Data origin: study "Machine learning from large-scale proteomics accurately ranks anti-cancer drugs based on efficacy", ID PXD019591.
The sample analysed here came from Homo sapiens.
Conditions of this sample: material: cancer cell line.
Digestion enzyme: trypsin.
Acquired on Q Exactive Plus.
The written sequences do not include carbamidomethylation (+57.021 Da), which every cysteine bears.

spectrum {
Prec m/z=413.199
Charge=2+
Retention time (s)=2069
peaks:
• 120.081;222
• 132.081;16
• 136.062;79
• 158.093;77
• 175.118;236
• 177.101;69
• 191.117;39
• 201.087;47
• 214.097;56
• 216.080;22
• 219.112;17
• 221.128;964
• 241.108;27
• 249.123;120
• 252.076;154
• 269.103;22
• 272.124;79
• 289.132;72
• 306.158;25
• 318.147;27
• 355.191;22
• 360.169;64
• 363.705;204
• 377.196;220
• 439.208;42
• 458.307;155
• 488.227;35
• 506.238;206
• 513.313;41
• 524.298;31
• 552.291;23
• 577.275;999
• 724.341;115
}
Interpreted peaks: 724.341 -> y6; 249.123 -> b2; 577.275 -> b5; 221.128 -> a2; 120.081 -> immonium F
Sequences that fit:
1. TFDRGMV (confidence 0.75)
Neutral mass: 824.383 Da